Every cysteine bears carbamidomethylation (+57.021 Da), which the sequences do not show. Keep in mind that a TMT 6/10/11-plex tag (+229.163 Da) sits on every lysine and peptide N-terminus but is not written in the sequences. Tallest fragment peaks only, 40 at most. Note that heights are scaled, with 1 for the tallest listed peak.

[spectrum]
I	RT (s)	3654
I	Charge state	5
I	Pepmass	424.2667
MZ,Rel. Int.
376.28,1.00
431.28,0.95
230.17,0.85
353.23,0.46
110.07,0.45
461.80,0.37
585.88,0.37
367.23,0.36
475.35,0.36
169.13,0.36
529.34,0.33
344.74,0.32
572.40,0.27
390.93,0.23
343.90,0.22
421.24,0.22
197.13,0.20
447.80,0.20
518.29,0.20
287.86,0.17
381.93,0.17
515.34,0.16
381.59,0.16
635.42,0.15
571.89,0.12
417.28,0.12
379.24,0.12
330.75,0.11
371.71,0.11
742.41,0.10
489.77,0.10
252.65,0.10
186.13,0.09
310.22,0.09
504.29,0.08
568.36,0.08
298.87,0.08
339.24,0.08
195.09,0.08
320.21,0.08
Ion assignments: 110.07 -> imm. H, 169.13 -> int(PV-CO), 197.13 -> int(PV), 230.17 -> whole tag, 252.65 -> b2²⁺, 287.86 -> b3³⁺, 310.22 -> int(PVI), 320.21 -> b4³⁺, 339.24 -> a1, 353.23 -> b5³⁺, 367.23 -> b1, 376.28 -> y1, 390.93 -> b6³⁺, 431.28 -> b3²⁺, 475.35 -> y2, 504.29 -> b2, 529.34 -> b5²⁺, 572.40 -> y3, 585.88 -> b6²⁺, 635.42 -> b7²⁺
Assignment: HHKPVIVM(ox)EPVK (confidence 99%)
Mods: oxidation on M8
Formula: C89[13C]12H168N21[15N]3O22S
Calculated monoisotopic mass: 2116.2799 Da
Protein match: Aldo/keto reductase (Dhaf_2587, B8FVA5)
Neutral mass: 2116.297 Da
Residues the ladder does not order: M8-E9

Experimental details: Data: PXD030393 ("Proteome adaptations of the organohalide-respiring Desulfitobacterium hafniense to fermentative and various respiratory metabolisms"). The sample analysed here came from Desulfitobacterium hafniense DCB-2. Sample details: strain: DCB-2; material: cells; extract: OFF-Gel peptide fraction; fraction: 11. The protease used was trypsin. Spectra from Orbitrap Fusion Lumos, fragmentation method HCD.